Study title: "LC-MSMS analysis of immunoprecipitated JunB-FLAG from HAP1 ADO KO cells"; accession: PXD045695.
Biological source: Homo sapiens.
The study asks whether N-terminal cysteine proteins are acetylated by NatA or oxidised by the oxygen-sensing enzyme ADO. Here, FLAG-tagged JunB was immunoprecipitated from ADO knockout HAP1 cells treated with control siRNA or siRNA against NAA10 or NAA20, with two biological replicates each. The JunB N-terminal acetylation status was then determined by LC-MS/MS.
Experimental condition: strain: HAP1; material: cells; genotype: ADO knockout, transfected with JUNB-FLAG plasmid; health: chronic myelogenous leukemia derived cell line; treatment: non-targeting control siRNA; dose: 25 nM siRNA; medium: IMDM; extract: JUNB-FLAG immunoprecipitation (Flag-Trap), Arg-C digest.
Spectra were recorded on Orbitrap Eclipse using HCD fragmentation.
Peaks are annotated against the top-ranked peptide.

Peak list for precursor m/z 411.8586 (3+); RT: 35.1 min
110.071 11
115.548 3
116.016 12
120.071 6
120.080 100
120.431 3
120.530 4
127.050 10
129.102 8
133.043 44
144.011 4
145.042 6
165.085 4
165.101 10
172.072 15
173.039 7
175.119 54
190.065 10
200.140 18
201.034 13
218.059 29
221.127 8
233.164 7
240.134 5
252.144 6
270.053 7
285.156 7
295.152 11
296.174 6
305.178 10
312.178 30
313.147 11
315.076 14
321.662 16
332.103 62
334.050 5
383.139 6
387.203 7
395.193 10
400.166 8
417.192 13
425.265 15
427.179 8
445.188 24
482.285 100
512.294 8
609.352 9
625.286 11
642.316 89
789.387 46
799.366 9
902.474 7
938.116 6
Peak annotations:
175.12  y1
312.18  y2
425.27  y3
482.29  y4
642.32  y5
321.66  y5^2+
789.39  y6
395.19  y6^2+
902.47  y7
218.06  b2
332.10  b3
445.19  b4
295.15  y2-NH3
625.29  y5-NH3
313.15  y5-NH3^2+
315.08  b3-NH3
427.18  b4-H2O
133.04  a1
190.07  a2
417.19  a4
172.07  int. GN
285.16  int. GNL
110.07  imm(H)
120.08  imm(F)
Interpretation: C(cam)GNLFC(cam)GLHR
Posterior probability: 0.99
Alternative assignments: none close
Modifications: carbamidomethylation on C1 and carbamidomethylation on C6; Calculated monoisotopic mass: 1232.5543 Da; Precursor error: -0.3 ppm; Intensity explained: 77%; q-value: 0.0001; Protein: AN1-type zinc finger protein 5 (ZFAND5, O76080); Order taken from the database: C1-G2